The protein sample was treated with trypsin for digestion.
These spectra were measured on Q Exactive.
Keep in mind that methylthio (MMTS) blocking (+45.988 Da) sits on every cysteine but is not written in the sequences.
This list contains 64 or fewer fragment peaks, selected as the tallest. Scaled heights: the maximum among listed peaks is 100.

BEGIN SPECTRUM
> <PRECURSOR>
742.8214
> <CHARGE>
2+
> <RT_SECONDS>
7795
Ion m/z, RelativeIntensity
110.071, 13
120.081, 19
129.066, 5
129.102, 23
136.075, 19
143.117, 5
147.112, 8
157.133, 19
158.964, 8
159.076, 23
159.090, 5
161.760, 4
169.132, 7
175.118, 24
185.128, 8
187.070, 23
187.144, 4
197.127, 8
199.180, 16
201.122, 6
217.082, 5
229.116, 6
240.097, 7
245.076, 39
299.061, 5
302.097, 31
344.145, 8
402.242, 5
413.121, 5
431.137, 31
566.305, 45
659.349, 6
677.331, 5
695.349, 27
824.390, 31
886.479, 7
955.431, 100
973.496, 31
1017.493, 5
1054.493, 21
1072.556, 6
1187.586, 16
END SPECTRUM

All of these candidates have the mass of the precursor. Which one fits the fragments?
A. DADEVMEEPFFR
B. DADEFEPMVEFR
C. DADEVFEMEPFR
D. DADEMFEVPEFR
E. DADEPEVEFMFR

Option A: DADEVMEEPFFR. b and y ions matched in the spectrum: 9 for A, 5 for B, 6 for C, 5 for D and 5 for E.

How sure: confident
Peak identities: {"imm(F)": 120.081, "a2": 159.076, "y1": 175.118, "b2": 187.070, "int(EV-CO)": 201.122, "int(DE-CO)": 217.082, "int(EV)": 229.116, "int(DE)": 245.076, "b3": 302.097, "int(DEV)": 344.145, "b4": 431.137, "y4": 566.305, "y5": 695.349, "y6": 824.390, "y7": 955.431, "y8": 1054.493}